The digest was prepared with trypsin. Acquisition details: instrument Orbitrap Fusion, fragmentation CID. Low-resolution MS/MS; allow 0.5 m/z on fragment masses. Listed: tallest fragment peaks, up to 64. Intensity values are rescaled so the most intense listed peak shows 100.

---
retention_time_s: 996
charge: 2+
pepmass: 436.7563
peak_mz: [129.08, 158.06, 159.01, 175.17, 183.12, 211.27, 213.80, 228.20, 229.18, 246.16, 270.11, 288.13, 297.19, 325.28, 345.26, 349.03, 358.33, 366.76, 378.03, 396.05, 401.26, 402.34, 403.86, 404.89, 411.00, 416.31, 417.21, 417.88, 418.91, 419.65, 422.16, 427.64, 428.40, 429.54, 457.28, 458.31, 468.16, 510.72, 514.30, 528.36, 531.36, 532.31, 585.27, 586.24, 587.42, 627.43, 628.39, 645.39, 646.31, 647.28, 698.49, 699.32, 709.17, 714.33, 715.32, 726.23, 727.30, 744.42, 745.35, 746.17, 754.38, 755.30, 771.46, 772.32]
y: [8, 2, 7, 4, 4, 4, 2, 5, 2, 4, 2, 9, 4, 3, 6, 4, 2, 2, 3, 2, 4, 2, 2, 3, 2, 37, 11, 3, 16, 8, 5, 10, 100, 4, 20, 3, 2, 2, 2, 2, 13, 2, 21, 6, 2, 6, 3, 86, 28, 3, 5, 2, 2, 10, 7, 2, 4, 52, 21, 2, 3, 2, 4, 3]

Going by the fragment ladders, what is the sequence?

The precursor m/z of 436.7563 at charge 2+ translates to a neutral mass of 871.498 Da.

Here is the y series, read from the C-terminus and starting from water plus a proton (19.018):
y1 175.17: +156.15 = R
y2 246.16: +70.99 = A
y3 345.26: +99.10 = V
y4 416.31: +71.05 = A
y5 531.36: +115.05 = D
y6 645.39: +114.03 = N
y7 744.42: +99.03 = V
MH+ minus the last y ion: 128.09 = K/Q

Starting from a proton (1.007), the b series reads from the N-terminus:
b(n) 457.28: +456.27 = a stretch of undetermined residues
b(n) 528.36: +71.08 = A
b(n) 698.49: +170.13 = perhaps A + V, or G + L/I (order unknown)
Delta mass, final b ion to full peptide (MH+ minus water): 156.00 = R

Sequence matched: KVNDAVAR (theoretical mass 871.488 Da). Caveat: nothing in these steps tells K from Q.

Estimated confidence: 99%
Fragment assignments: 175.17 y1, 246.16 y2, 345.26 y3, 416.31 y4, 531.36 y5, 645.39 y6, 744.42 y7, 457.28 b4, 528.36 b5, 698.49 b7, 211.27 b2-NH3, 325.28 b3-NH3, 427.64 precursor-H2O++, 417.21 y4 M+1, 458.31 b4 M+1, 532.31 y5 M+1, 646.31 y6 M+1, 699.32 b7 M+1, 745.35 y7 M+1